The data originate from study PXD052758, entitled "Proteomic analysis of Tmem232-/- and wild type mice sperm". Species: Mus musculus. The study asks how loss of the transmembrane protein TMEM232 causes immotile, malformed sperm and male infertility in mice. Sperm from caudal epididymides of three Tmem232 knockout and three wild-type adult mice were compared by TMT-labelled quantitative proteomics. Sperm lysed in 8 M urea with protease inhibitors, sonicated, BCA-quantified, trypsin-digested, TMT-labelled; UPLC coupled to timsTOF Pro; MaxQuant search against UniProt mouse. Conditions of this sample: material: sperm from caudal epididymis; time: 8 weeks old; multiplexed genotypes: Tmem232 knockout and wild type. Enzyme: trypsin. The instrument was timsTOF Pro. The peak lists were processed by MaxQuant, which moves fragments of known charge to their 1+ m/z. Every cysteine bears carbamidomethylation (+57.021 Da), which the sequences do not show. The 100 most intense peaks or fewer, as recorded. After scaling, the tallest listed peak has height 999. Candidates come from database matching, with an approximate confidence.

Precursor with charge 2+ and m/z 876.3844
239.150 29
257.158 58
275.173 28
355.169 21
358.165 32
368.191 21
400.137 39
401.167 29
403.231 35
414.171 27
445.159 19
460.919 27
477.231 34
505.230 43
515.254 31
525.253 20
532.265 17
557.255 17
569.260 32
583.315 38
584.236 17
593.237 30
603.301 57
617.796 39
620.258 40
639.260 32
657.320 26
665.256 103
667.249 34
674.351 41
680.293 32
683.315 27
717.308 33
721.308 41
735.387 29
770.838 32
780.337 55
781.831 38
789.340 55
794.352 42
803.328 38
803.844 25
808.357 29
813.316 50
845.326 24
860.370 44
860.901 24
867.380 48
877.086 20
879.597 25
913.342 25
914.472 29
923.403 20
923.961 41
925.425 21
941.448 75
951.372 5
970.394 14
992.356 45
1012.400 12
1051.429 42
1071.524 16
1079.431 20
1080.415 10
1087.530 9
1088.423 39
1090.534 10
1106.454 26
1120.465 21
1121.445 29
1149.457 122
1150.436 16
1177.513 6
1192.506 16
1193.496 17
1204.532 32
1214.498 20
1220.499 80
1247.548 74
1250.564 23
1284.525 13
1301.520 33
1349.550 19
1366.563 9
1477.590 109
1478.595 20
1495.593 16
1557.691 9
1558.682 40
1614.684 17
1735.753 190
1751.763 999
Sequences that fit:
1. HGYFCFHEAAEQQK [0.99]
Mods: only the fixed ones
Theoretical neutral mass: 1750.7522 Da
Mass error: +1.2 ppm
Matched intensity: 48%
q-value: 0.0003
Taxon: Mus musculus
Neutral mass: 1750.754 Da
Explained peaks: 275.173 [y2], 403.231 [y3], 532.265 [y4], 603.301 [y5], 674.351 [y6], 1087.530 [y9], 1247.548 [y10], 1557.691 [y12], 1614.684 [y13], 665.256 [b5], 1149.457 [b9], 1220.499 [b10], 1349.550 [b11], 1477.590 [b12], 803.328 [b13++], 515.254 [y4-NH3], 657.320 [y6-NH3], 770.838 [y12-NH3++], 1192.506 [a10], 867.380 [precursor-H2O++], 1751.763 [precursor], 401.167 [internal-EAAE], 1478.595 [b12 iso1]